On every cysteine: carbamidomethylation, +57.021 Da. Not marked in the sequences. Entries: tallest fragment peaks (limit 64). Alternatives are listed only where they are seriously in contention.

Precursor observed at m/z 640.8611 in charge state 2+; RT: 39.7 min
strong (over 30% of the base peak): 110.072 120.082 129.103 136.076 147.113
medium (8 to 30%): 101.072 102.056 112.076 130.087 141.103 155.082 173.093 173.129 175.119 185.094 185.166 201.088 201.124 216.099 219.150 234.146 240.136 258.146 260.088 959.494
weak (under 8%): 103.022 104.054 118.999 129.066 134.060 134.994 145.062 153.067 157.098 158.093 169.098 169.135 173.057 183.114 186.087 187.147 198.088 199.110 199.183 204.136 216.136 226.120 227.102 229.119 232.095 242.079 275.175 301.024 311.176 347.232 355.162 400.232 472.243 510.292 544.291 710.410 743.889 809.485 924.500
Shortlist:
- VEKDVSLYLSK - 99%
PTMs: none; Formula: C58H97N13O19; Monoisotopic mass: 1279.7024 Da; Error: +4.1 ppm; Matched intensity: 42%; Bonds covered: 8 of 10; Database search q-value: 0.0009; From protein: Putative Na(+)-translocating NADH-quinone reductase subunit F (NqrF, Q1Q254); Protein's organism: Kuenenia stuttgartiensis; Measured neutral mass: 1279.708 Da
Assigned peaks: y1 147.113, y2 234.146, y3 347.232, y4 510.292, y6 710.410, y7 809.485, y8 924.500, b2 229.119, b4 472.243, y1-H2O 129.103, y1-NH3 130.087, y2-H2O 216.136, a2 201.124, imm E 102.056, imm Y 136.076

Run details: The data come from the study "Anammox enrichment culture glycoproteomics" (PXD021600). Organisms in this study: Candidatus Kuenenia stuttgartensis and Candidatus Brocadia sapporoensis. Recorded for this sample: material: enrichment culture biomass. enzyme=trypsin. Fragmentation was carried out by HCD, with Q Exactive as the instrument.